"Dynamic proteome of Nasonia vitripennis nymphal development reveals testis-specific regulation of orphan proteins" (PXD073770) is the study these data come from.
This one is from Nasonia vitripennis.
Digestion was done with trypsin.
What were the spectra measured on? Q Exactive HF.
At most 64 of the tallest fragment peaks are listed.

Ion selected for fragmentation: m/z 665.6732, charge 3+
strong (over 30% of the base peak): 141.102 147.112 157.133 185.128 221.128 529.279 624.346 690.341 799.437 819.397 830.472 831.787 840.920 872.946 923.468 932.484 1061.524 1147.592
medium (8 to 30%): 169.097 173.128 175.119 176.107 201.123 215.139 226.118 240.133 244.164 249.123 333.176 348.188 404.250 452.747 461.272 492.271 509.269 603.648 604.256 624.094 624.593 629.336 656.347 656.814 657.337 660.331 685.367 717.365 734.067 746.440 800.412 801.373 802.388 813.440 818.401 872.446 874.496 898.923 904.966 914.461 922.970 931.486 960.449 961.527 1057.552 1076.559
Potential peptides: {"ADKDDSYLEKNNVVSGIK": "fairly high"}
Modifications: none
Formula: C85H139N23O32
Precursor mass error: +1.1 ppm
Share of listed intensity explained: 10%
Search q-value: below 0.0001
Source protein: Bee-milk protein (100123792, A0A7M7GGZ9)
Protein positions: 44-61
Ions assigned: 147.112 is y1; 404.250 is y4; 830.472 is y8; 840.920 is y15(2+); 904.966 is y16(2+); 603.648 is y16(3+); 813.440 is y8-NH3